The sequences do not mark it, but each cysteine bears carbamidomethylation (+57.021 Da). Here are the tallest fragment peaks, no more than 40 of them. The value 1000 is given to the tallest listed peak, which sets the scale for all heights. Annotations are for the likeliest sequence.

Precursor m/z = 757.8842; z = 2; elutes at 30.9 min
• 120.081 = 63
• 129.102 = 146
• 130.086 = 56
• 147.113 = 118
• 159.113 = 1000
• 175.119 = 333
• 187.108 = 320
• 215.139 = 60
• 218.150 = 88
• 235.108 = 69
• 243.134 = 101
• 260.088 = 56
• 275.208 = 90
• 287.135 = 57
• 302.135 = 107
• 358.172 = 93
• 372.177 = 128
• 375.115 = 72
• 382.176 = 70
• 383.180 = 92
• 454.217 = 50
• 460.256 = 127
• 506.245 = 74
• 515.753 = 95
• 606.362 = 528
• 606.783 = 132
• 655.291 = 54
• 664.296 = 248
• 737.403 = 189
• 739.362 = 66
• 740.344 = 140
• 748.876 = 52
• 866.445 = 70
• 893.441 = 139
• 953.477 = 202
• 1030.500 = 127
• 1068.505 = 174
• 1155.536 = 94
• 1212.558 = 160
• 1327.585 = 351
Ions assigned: y1 +K (147.113), y2 +A (218.150), y8 (893.441), y9 +H (1030.500), y9(2+) (515.753), b2 +LE (243.134), b3 +E (372.177), y1-H2O (129.102), y1-NH3 (130.086), a2 (215.139), parent-H2O(2+) (748.876)
Proposed peptides: {"LEEIHSQMETVAK": "85%", "LEEIHTQM[Oxidation]EAVAK": "5%"}
Modified residues: none | Formula: C64H107N17O23S | Calculated mass: 1513.7446 Da | Precursor error: +6.1 ppm | Bond coverage: 6 of 12 | Protein: 3-dehydroquinate dehydratase (aroQ, A0AA86AKQ7) | Position in protein: 27-39 | Protein's organism: Sulfurospirillum multivorans | Neutral mass: 1513.754 Da | Residues whose order the peaks leave open: L1-E2, S6-V11
Another precursor seems to contribute: SVDGSDSEMPSFKK, charge 2, m/z 757.35; its peaks: b2 (187.108), y2 (275.208), b3 (302.135), y5 (606.362), y6 (737.403), y7 (866.445), y8 (953.477), y9 (1068.505), y10 (1155.536), y11 (1212.558), y12 (1327.585)

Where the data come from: Species listed for the study: Sulfurospirillum multivorans and Sulfurospirillum cavolei NBRC 109482. Sample details: material: cells; extract: crude extract, short SDS gel cleanup. Proteins were subjected to digestion with trypsin. Fragmentation by HCD; spectra measured on Orbitrap Fusion.